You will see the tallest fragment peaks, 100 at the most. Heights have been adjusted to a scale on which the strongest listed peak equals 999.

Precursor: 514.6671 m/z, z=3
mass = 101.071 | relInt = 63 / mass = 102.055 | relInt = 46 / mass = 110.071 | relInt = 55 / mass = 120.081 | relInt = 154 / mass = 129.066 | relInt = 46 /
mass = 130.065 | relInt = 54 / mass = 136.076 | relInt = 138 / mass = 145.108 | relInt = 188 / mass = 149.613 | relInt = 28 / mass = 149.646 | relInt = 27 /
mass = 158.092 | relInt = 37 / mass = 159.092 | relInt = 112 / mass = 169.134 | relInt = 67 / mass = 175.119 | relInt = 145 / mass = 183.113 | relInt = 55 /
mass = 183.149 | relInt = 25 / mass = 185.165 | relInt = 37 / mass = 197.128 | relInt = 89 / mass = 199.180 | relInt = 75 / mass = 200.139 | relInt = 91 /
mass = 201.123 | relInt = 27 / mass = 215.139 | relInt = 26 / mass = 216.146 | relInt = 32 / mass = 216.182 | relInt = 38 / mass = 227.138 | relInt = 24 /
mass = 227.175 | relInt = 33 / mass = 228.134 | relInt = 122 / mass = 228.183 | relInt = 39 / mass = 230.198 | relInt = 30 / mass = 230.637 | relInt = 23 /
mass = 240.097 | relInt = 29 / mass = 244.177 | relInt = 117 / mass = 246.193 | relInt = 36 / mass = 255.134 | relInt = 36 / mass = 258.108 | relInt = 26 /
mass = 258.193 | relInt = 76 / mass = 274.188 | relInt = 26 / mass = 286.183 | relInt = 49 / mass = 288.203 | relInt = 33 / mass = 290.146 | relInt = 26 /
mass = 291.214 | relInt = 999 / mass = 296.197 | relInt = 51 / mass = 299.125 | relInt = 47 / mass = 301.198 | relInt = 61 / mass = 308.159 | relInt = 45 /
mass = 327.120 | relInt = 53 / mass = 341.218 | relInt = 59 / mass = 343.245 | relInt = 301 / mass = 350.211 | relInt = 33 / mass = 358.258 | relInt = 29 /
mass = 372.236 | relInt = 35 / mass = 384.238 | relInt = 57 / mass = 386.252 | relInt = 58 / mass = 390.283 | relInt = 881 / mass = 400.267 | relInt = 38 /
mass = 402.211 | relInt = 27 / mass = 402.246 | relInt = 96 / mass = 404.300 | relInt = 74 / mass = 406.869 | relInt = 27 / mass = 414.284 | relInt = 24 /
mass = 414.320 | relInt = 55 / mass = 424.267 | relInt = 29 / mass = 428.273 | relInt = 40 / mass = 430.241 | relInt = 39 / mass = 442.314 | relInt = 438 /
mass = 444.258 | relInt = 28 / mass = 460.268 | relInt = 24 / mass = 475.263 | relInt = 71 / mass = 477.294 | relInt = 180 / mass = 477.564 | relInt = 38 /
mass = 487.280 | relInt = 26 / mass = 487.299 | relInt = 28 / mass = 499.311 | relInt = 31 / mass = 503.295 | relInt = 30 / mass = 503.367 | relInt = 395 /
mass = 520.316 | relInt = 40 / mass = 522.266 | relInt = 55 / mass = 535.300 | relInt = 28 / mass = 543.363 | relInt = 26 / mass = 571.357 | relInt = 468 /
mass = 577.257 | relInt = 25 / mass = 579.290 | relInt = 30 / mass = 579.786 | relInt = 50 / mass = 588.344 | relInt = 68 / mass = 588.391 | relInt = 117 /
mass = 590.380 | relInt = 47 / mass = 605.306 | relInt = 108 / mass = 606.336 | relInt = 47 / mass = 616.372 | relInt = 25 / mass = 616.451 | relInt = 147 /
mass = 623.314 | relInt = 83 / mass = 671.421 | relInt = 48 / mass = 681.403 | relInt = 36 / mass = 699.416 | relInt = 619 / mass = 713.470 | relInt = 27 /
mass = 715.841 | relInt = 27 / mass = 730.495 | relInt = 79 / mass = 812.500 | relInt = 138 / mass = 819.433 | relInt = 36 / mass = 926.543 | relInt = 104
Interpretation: [+144.1021]-VVVEQLNLLVK[+144.1021]
Est. probability: 99%
Lower-ranked matches: none found
Elemental formula: C66[13C]6H128N16[15N]2O18
Calculated monoisotopic mass: 1540.9796 Da
Mass error: -0.1 ppm
Matched intensity: 61%
Bonds covered: 10 of 10
Taxon: Mus musculus
Stretches of unproven order: none
Peak identities: 101.071 is imm. Q | 102.055 is imm. E | 145.108 is intact tag | 199.180 is internal LL-CO | 200.139 is internal LN-CO | 216.182 is a1 | 227.175 is internal LL | 228.134 is internal LN | 240.097 is internal EQ-H2O | 244.177 is b1 | 258.108 is internal EQ | 274.188 is y1-NH3 | 291.214 is y1 | 341.218 is internal LNL | 343.245 is b2 | 390.283 is y2 | 414.320 is a3 | 442.314 is b3 | 503.367 is y3 | 543.363 is a4 | 571.357 is b4 | 616.451 is y4 | 671.421 is a5 | 681.403 is b5-H2O | 699.416 is b5 | 713.470 is y5-NH3 | 730.495 is y5 | 812.500 is b6 | 926.543 is b7

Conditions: Source organism: Mus musculus. The protease here was trypsin. Recorded on Q Exactive.